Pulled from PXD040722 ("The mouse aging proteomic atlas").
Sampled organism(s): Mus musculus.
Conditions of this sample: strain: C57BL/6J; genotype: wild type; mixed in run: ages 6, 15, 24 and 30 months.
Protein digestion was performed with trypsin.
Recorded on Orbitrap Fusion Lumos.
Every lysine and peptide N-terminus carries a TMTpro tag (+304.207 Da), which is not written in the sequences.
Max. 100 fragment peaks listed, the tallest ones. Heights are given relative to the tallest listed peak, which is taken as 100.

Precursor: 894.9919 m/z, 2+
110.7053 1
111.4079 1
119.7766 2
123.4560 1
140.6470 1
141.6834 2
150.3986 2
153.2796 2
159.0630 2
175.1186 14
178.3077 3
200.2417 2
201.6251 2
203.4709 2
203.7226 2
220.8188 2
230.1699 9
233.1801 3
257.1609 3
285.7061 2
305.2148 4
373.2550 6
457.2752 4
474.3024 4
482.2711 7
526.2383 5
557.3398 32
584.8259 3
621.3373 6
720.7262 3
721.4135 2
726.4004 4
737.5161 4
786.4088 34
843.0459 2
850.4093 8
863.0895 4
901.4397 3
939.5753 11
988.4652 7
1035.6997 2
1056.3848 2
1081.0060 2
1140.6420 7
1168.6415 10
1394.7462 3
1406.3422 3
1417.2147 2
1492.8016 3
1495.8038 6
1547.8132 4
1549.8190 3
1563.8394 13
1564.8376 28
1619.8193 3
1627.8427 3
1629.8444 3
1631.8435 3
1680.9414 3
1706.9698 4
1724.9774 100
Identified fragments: 175.1186 y1, 373.2550 y3, 474.3024 y4, 621.3373 y5, 850.4093 y8, 737.5161 b1, 939.5753 b3, 1168.6415 b6, 584.8259 b6++, 257.1609 y2-NH3, 457.2752 y4-NH3, 557.3398 y5-CH4SO, 786.4088 y8-CH4SO, 901.4397 y9-CH4SO, 988.4652 y10-CH4SO, 1140.6420 a6, 305.2148 intact tag
Match: KSDGGDM(+15.99)TVVR, very strong, 99%
Mods: oxidation on M7
Calculated monoisotopic mass: 1787.9697 Da
Backbone bonds with an ion: 6 of 10
Organism: Mus musculus
Measured neutral mass: 1787.969 Da
Order not fixed by the main ion series: S2-D3, G4-D6